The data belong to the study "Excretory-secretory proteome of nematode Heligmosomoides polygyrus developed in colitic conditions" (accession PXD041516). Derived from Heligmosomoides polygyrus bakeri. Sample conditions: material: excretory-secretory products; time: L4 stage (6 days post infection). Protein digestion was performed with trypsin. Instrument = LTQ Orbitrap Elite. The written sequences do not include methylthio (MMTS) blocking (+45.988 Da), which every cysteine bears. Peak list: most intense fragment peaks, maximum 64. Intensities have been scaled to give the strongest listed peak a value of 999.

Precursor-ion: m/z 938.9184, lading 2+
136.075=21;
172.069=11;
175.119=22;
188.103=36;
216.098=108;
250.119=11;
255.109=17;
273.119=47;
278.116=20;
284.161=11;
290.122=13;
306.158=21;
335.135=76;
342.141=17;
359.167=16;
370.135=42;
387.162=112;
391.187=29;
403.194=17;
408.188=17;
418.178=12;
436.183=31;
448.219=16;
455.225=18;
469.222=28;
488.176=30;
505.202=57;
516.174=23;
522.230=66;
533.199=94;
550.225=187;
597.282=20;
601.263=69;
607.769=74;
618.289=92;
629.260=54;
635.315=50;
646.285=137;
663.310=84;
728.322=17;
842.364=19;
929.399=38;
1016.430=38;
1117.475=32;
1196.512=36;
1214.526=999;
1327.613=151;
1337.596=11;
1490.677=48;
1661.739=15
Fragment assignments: 136.075 = Imm-Y, 175.119 = y1, 188.103 = a2, 216.098 = b2, 250.119 = internal-NY-CO, 255.109 = b3-H2O, 273.119 = b3, 278.116 = internal-NY, 306.158 = y2, 335.135 = internal-GNY, 359.167 = a4, 370.135 = b4-NH3, 387.162 = b4, 436.183 = internal-TGNY, 448.219 = internal-GNYL, 469.222 = y3, 522.230 = a5, 533.199 = b5-NH3, 550.225 = b5, 597.282 = y4, 607.769 = y10++, 635.315 = a6, 646.285 = b6-NH3, 663.310 = b6, 728.322 = y5, 842.364 = y6, 929.399 = y7, 1016.430 = y8, 1117.475 = y9, 1196.512 = y10-H2O, 1214.526 = y10, 1327.613 = y11, 1490.677 = y12, 1661.739 = y14
Candidates:
  NTGNYLPTSSNMQYMR - high
Monoisotopic mass: 1875.8244 Da
Matched intensity: 85%
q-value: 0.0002
Protein match: Venom allergen/ancylostoma secreted protein-like 1 isoform 2 (G4XWW4)
Location: 316-331
Stretches of unproven order: N1-T2